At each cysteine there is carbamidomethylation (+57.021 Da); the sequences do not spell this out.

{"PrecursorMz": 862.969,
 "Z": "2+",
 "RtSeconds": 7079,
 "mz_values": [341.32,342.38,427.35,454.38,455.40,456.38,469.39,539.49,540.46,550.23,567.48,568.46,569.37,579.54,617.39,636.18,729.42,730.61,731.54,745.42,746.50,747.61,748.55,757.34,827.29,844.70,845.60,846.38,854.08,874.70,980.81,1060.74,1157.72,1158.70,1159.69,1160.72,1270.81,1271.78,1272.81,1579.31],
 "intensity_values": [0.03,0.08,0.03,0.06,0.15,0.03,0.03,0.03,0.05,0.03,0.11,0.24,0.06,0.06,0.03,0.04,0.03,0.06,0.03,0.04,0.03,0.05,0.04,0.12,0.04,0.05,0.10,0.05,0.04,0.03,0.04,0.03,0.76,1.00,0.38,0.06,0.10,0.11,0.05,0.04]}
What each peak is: 342.38 (b3), 427.35 (a4), 455.40 (b4), 456.38 (b4 M+1), 540.46 (a5), 568.46 (b5), 569.37 (b5 M+1), 579.54 (y9++), 617.39 (y5), 636.18 (y10++), 745.42 (y6), 757.34 (y12++), 854.08 (parent-H2O++), 874.70 (y7), 980.81 (b8), 1060.74 (y8), 1157.72 (y9), 1270.81 (y10)
Proposed peptide: IVQ[+0.9840]ILPWEQNEQVK - highly likely
Molecular formula: C79H125N19O24
Calculated mass: 1723.9145 Da

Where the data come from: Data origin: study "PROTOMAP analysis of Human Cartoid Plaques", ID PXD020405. Sample organism: Homo sapiens. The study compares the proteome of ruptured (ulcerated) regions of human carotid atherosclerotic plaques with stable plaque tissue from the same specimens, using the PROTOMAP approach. Sample conditions: material: carotid atherosclerotic plaque tissue; clinical group: carotid atherosclerosis; method: SDS-PAGE in-gel tryptic digest, label-free LC-MS/MS; fraction: gel band 7. Enzyme used for proteolysis: trypsin. How were the ions fragmented? By CID. Fragment m/z values are accurate only to about 0.5.